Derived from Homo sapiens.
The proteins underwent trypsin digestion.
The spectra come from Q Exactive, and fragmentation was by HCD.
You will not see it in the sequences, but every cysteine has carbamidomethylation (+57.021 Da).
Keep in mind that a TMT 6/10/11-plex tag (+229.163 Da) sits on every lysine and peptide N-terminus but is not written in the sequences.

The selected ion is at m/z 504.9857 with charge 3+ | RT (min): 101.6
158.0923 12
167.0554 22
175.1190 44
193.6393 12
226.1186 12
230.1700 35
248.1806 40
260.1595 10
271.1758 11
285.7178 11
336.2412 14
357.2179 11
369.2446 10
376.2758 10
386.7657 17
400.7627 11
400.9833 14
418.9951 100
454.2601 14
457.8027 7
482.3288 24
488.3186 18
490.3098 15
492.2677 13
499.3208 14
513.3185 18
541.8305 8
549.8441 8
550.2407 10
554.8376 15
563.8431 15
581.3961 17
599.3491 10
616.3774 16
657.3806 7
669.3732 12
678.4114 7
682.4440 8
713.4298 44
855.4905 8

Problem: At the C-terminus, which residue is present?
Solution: Arginine, R.

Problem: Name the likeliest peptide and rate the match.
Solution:
1) RIVTTPQTVLR | almost certain

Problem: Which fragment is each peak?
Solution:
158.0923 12 y_1-NH3
167.0554 22 ?
175.1190 44 y_1
193.6393 12 b_1^2+
226.1186 12 PQ internal
230.1700 35 intact tag
248.1806 40 ?
260.1595 10 ?
271.1758 11 y_2-NH3
285.7178 11 ?
336.2412 14 ?
357.2179 11 y_6^2+
369.2446 10 ?
376.2758 10 ?
386.7657 17 ?
400.7627 11 b_5^2+
400.9833 14 ?
418.9951 100 ?
454.2601 14 ?
457.8027 7 ?
482.3288 24 b_2-NH3
488.3186 18 y_4
490.3098 15 ?
492.2677 13 ?
499.3208 14 ?
513.3185 18 b_7^2+
541.8305 8 ?
549.8441 8 ?
550.2407 10 ?
554.8376 15 b_8-H2O^2+
563.8431 15 b_8^2+
581.3961 17 b_3-NH3
599.3491 10 y_5-NH3
616.3774 16 y_5
657.3806 7 ?
669.3732 12 ?
678.4114 7 ?
682.4440 8 b_4-NH3
713.4298 44 y_6
855.4905 8 ?